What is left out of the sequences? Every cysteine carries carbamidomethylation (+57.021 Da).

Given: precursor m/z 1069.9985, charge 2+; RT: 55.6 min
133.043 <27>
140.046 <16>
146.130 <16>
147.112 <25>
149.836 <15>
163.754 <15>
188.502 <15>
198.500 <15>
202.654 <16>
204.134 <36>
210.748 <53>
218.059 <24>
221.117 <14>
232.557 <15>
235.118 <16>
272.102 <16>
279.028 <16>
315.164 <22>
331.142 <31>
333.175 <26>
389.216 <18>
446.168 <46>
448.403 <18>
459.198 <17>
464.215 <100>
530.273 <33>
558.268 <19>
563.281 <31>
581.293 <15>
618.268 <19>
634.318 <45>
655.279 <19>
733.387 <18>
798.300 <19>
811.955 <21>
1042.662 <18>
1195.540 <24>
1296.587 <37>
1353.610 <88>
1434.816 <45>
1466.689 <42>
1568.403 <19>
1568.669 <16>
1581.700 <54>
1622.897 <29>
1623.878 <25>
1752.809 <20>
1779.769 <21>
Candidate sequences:
1. GAVCGIDLGTTNSCVAVMEGK, probability 0.99
Formula: C86H147N25O32S3
Mass error: +0.9 ppm
Matched intensity: 53%
Order not shown by the fragments: G1-I6, T11-C14
Fragment assignments:
ion	m/z
y4	464.215
y13	1353.610
internal-CGID	446.168
y6	634.318
y14	1466.689
y12	1296.587
y2	204.134
a6	530.273
y5	563.281
internal-AVC	331.142
imm C(cam)	133.043
y3	333.175
y1	147.112
internal-CG	218.059
y11	1195.540
y3-H2O	315.164
b7-H2O	655.279
b6	558.268
y7	733.387

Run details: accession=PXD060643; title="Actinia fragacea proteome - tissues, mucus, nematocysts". Material from Actinia fragacea was analysed. Experimental condition: extract: SDT buffer protein extract, trypsin digest. The proteins were cleaved with trypsin. Data were collected on Q Exactive HF.